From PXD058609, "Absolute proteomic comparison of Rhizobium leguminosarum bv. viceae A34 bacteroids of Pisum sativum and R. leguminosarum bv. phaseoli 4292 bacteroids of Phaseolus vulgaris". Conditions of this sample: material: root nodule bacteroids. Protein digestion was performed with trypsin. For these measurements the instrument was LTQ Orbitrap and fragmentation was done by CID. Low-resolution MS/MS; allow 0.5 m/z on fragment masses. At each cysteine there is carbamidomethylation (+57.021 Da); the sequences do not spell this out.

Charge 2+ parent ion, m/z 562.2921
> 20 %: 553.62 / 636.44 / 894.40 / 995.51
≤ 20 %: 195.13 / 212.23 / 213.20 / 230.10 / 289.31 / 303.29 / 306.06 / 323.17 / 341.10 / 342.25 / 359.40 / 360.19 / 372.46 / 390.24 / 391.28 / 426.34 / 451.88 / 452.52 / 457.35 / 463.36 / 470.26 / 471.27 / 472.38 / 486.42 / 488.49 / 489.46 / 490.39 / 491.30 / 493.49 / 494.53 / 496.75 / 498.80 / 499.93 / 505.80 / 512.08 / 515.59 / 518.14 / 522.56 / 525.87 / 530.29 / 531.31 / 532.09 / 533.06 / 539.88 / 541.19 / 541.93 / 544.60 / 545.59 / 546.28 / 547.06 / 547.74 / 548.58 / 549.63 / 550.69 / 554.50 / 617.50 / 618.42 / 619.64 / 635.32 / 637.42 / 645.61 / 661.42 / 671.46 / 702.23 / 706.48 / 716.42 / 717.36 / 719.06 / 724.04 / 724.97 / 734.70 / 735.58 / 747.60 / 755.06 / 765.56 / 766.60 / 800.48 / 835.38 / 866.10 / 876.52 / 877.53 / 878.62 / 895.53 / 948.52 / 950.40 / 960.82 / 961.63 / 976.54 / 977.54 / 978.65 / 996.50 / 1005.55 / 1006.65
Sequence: KTEEFVTNR
Assignment confidence: secure
Mods: none
Molecular formula: C48H78N14O17
Calculated mass: 1122.5669 Da
Precursor mass error: +2.4 ppm
Intensity explained: 60%
Source protein: ATP synthase subunit b (atpF, A0A2Z4YJ72)
Position in protein: 95-103
Protein's organism: Rhizobium leguminosarum
Identified fragments:
212.23  b2-H2O
213.20  b2-NH3
390.24  y3
391.28  y3 13C
489.46  y4
490.39  y4 13C
553.62  p-H2O^2
636.44  y5
637.42  y5 13C
717.36  b6-NH3
765.56  y6
766.60  y6 13C
894.40  y7
895.53  y7 13C
977.54  y8-H2O
995.51  y8
996.50  y8 13C